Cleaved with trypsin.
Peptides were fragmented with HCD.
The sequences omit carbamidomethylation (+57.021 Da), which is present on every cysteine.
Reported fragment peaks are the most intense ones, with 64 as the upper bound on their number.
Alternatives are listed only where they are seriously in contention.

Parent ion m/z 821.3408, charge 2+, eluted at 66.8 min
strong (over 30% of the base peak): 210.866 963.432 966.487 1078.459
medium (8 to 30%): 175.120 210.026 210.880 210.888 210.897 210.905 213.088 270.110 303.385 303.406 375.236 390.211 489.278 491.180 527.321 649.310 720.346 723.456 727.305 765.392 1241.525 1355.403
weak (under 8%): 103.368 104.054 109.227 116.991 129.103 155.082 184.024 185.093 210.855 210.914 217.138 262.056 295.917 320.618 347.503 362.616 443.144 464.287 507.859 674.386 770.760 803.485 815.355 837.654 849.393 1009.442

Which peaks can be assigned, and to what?
175.120 y1 +R, 390.211 y3 +SQ, 489.278 y4 +V, 649.310 y5 +C, 720.346 y6 +A, 849.393 y7 +E, 963.432 y8 +N, 1078.459 y9 +D, 1241.525 y10 +Y, 727.305 y12++ +PD, 270.110 internal GPD, 491.180 internal PDYD, 104.054 immonium M

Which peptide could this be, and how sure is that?
  MGPDYDNEACVSQR (0.99)

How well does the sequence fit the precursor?
Expected m/z 821.3352; deviation +6.8 ppm.

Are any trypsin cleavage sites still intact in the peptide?
None.

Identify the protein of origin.
FI24119p1 (CG9509-RA, T1W1X8), residues 587 to 600 (shared; other genes: 2).

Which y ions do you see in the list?
y1, y3, y4, y5, y6, y7, y8, y9, y10 and y12.